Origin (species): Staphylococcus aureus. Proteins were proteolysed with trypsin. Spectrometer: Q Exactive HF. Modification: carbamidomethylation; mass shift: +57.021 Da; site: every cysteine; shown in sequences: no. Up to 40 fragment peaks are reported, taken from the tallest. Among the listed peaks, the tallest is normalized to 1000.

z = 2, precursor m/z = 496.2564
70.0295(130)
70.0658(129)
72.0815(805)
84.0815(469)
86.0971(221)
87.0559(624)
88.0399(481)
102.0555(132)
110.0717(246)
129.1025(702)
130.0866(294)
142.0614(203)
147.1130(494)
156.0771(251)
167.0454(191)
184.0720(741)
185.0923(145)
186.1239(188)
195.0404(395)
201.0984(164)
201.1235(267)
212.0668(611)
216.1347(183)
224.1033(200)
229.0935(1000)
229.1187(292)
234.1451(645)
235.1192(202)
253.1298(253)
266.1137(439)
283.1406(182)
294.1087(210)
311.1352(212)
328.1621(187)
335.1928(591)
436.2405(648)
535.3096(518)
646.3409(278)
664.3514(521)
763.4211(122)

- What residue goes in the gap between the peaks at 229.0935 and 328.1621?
  Measured gap 99.0686 versus residue mass 99.0684: a match to valine (V).

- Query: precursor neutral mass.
  Neutral mass: 990.498 Da; formula: (m/z − 1.00728) × 2.

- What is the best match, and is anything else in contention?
  NNVEVTTSK [firm, 99%]

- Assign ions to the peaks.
  72.0815,imm V
84.0815,imm K-NH3
87.0559,a1
102.0555,imm E
129.1025,y1-H2O
130.0866,y1-NH3
147.1130,y1
201.0984,a2
201.1235,internal VT
212.0668,b2-NH3
216.1347,y2-H2O
229.0935,b2
229.1187,internal VE
234.1451,y2
311.1352,b3-NH3
328.1621,b3
335.1928,y3
436.2405,y4
535.3096,y5
646.3409,y6-H2O
664.3514,y6
763.4211,y7

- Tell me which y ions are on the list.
  y1, y2, y3, y4, y5, y6 and y7.

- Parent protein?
  D-lactate dehydrogenase (ldhD, P72357), residues 24 to 32 (not unique: other genes encoding it, 5).

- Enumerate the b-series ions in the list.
  b2 and b3.